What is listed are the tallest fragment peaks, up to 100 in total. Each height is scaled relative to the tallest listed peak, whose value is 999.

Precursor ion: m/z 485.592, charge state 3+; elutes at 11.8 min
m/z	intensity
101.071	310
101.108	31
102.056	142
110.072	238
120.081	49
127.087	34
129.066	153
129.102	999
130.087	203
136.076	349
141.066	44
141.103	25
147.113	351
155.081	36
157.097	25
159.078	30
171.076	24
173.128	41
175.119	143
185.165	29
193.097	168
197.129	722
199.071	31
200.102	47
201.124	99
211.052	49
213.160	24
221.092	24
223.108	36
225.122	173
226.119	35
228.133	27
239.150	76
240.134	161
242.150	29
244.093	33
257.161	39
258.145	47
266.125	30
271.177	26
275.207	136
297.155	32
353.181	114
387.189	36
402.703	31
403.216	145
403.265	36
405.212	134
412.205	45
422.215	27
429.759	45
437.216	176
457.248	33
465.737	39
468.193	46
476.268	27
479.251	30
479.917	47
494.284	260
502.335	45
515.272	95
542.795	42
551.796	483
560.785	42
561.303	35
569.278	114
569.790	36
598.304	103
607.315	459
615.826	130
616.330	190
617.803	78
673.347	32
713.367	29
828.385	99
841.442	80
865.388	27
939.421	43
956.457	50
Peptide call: [Gln->pyro-Glu]-QLQDEREAVQKK [99%]
PTMs: cyclisation to pyroglutamate on the N-terminus
Explained intensity: 56%
Bond coverage: 8 of 11
Residues the ladder does not order: Q1-L2, R6-A8
Peak labels: immonium Q at 101.071, immonium K at 101.108, immonium E at 102.056, y1-H2O at 129.102, y1-NH3 at 130.087, y1 at 147.113, a2 at 197.129, b2 at 225.122, y2 at 275.207, b3 at 353.181, y3 at 403.265, y7^2 at 429.759, parent-NH3^3 at 479.917, y8^2 at 494.284, y4 at 502.335, y9-H2O^2 at 542.795, y9^2 at 551.796, y10-NH3^2 at 607.315, y10^2 at 615.826, y10^2+i at 616.330

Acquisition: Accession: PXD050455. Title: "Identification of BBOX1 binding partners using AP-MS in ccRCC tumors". Organism: Homo sapiens. Sample details: material: cell-derived xenograft tumor; extract: HA-agarose immunoprecipitate, tryptic digest. Digest: trypsin. Acquisition details: instrument Q Exactive HF, fragmentation HCD.